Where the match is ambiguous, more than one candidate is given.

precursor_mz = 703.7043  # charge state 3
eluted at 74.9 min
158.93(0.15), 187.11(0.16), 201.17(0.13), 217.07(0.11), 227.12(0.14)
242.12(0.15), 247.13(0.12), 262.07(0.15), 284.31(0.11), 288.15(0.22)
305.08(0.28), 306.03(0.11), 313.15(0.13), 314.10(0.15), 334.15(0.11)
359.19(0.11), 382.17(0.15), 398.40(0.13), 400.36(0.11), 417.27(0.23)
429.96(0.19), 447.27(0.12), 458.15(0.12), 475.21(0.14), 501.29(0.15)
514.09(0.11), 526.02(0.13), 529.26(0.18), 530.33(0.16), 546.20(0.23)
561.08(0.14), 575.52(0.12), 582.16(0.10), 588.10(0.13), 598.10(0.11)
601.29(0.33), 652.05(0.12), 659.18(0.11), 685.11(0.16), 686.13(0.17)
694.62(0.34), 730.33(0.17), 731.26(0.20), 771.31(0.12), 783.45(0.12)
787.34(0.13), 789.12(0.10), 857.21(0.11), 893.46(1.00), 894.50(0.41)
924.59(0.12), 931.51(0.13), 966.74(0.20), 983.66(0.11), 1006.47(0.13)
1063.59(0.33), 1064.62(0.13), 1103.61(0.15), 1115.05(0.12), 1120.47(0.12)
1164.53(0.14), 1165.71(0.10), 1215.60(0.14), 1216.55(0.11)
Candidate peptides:
1. FR[Deamidated]AAVPSGASTGIYEALELR (0.90)
Chemical formula: C94H149N25O30; Error: +0.4 ppm; Bonds covered: 11 of 19
Annotation:
| m/z | ion |
|---|---|
| 288.15 | y2 |
| 417.27 | y3 |
| 530.33 | y4 |
| 601.29 | y5 |
| 893.46 | y7 |
| 1006.47 | y8 |
| 1063.59 | y9 |
| 1164.53 | y10 |
| 305.08 | b2 |
| 546.20 | b5 |
| 787.34 | b8 |
| 1103.61 | b12 |
| 529.26 | b5-NH3 |
| 447.27 | b4 or y7++ |
| 730.33 | y6 or b7 |
| 894.50 | y7 isotope |
| 1064.62 | y9 isotope |
| 1165.71 | y10 isotope |

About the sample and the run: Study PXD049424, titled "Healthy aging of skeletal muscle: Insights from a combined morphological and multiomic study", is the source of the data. The biological material was derived from Homo sapiens. Conditions of this sample: material: skeletal muscle biopsy; clinical group: healthy (no neuromuscular disorder); extract: whole tissue protein lysate, tryptic digest. Cleaved with trypsin. Instrument: Orbitrap Fusion Lumos; fragmentation: HCD. Fragments were measured at unit resolution, so match them within 0.5 m/z.